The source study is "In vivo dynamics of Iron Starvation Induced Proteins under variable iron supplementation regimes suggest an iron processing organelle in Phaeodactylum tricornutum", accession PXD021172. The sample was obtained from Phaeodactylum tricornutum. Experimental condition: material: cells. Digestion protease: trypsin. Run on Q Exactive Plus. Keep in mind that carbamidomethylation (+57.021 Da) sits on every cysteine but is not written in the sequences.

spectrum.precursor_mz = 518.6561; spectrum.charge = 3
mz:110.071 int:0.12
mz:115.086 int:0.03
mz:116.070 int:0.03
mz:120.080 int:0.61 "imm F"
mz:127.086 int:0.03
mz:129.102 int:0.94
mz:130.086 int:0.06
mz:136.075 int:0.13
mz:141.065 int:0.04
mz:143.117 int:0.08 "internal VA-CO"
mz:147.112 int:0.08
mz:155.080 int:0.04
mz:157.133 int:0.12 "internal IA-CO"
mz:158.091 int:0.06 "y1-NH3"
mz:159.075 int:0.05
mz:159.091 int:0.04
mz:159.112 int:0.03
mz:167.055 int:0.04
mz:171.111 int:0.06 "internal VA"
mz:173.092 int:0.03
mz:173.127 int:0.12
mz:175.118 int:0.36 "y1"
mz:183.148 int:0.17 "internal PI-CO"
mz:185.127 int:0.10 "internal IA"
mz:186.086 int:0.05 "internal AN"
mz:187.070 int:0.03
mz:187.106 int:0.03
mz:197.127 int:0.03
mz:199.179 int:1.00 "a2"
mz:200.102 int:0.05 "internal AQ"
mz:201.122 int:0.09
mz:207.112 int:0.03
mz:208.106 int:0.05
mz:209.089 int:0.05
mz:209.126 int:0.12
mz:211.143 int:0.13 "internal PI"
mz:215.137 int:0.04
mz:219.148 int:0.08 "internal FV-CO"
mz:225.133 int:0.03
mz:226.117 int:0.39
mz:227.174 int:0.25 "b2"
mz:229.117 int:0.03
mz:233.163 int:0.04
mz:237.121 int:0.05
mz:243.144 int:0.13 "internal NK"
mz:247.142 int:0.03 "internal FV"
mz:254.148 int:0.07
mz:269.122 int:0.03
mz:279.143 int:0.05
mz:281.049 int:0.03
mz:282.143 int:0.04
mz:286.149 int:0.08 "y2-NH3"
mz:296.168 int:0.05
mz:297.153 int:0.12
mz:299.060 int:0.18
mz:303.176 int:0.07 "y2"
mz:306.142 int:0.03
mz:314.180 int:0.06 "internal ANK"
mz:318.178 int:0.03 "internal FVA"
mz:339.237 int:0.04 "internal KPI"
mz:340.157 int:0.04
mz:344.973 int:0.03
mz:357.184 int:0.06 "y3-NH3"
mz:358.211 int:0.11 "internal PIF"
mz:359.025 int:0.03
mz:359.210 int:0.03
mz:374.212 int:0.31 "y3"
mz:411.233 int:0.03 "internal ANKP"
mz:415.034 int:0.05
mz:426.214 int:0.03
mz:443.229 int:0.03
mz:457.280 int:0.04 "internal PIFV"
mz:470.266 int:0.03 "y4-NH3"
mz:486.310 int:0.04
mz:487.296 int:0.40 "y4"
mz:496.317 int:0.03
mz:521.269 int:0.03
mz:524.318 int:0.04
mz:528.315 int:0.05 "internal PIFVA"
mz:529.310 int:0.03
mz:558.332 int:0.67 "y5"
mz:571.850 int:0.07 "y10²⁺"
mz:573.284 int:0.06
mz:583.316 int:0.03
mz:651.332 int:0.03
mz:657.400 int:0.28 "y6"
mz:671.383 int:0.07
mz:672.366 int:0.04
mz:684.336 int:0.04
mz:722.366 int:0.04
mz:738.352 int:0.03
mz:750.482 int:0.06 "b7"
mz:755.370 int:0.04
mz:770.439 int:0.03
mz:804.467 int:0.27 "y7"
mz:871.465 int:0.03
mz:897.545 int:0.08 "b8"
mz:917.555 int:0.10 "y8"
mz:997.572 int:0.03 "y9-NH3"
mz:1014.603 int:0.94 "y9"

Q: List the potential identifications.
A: LIANKPIFVALAQR
Probability correct: 0.99